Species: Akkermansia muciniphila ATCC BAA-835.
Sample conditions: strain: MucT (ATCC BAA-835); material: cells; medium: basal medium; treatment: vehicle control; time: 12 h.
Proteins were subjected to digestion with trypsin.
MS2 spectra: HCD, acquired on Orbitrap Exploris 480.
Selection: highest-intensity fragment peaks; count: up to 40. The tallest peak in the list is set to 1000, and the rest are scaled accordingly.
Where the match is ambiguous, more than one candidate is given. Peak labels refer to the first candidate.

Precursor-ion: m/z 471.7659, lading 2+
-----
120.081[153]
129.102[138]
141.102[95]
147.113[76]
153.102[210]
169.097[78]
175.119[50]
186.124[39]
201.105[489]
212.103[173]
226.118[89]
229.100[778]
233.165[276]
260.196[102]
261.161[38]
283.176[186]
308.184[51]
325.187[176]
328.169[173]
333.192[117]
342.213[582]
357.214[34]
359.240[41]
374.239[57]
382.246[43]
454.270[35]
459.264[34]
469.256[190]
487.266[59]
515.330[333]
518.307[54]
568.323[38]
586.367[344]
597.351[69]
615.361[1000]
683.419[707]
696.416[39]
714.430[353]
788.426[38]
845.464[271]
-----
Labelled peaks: 147.11 -> y1 +K, 333.19 -> y2 +W, 518.31 -> y4 +GK, 615.36 -> y5 +P, 308.18 -> y5(2+), 714.43 -> y6 +V, 845.46 -> y7 +M, 229.10 -> b2 +PM, 328.17 -> b3 +V, 129.10 -> y1-H2O, 201.11 -> a2, 186.12 -> int. GK, 283.18 -> int. PGK, 382.25 -> int. VPGK, 469.26 -> int. PGKW
Top hit: PMVPGKWK, probability 0.99
Theoretical neutral mass: 941.5157 Da
Explained intensity: 51%
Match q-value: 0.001
From protein: Glutamate decarboxylase (Amuc_0372, B2UN99)
Residues: 179-186
Order taken from the database: G5-K6